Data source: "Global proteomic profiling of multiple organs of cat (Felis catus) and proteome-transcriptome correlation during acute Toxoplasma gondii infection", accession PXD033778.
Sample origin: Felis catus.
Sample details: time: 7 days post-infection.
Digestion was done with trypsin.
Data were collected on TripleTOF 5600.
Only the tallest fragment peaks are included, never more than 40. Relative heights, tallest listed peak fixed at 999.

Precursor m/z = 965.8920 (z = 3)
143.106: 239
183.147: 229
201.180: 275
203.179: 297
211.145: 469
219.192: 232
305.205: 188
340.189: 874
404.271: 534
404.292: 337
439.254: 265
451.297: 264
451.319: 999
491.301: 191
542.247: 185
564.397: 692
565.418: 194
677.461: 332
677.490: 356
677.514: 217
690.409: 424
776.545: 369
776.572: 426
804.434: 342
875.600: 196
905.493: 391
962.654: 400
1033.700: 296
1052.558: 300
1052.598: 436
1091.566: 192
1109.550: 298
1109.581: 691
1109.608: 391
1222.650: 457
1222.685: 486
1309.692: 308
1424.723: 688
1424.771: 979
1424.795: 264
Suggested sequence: (+304.21)-VSAQNTFGISDPLEVASVVIIK(+304.21) - confident
Share of listed intensity explained: 56%; Cleavages seen: 17 of 21; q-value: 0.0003; Taxon: Felis catus; Measured neutral mass: 2894.654 Da
Ions assigned: y1 at 451.319; y2 at 564.397; y3 at 677.490; y4 at 776.545; y5 at 875.600; y6 at 962.654; y7 at 1033.700; b1 at 404.271; b2 at 491.301; b4 at 690.409; b5 at 804.434; b6 at 905.493; b7 at 1052.558; b8 at 1109.581; b9 at 1222.685; b10 at 1309.692; b11 at 1424.723; b8-H2O at 1091.566; internal PL-CO at 183.147; internal PL at 211.145; internal PLEV at 439.254